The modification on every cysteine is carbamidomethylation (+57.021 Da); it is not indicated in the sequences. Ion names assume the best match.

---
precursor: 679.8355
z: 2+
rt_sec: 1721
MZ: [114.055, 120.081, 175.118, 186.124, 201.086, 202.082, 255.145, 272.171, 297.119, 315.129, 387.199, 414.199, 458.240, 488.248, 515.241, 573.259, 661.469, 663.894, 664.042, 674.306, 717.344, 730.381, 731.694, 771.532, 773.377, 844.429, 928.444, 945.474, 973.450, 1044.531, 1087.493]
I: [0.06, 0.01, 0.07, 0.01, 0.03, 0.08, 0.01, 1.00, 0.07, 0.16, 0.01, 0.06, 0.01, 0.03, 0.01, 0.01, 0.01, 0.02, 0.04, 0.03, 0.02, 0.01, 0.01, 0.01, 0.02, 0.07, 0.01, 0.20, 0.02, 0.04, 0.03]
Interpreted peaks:
y1 +R 175.12
y2 +P 272.17
y3 +D 387.20
y4 +T 488.25
y5 +K(+114.04) 730.38
y6 +N 844.43
y7 +T 945.47
y8 +V 1044.53
b1 +(+42.01)-A 114.06
b2 +S 201.09
b3 +N 315.13
b4 +V 414.20
b5 +T 515.24
b9 1087.49
y2-NH3 255.15
y7-NH3 928.44
b3-H2O 297.12
SN internal 202.08
NK(+114.04)TD internal 573.26
Peptide call: (+42.01)-ASNVTNK(+114.04)TDPR (prob. 99%)
Modified residues: acetylation on the N-terminus and a diglycine remnant of ubiquitin on K7
Molecular formula: C54H91N19O22
Theoretical neutral mass: 1357.6586 Da
Error: -1.6 ppm
Share of listed intensity explained: 90%
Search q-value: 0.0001
Source protein: Heterogeneous nuclear ribonucleoproteins C1/C2 (Hnrnpc, Q9Z204)
Species: Mus musculus
Order not fixed by the main ion series: none

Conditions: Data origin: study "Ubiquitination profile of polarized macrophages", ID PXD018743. The sample was sourced from Mus musculus. Recorded for this sample: material: macrophages; treatment: lipopolysaccharide; extract: K-ε-GG ubiquitin remnant peptide enrichment. Proteins were subjected to digestion with trypsin. Run on Q Exactive, fragmented with HCD.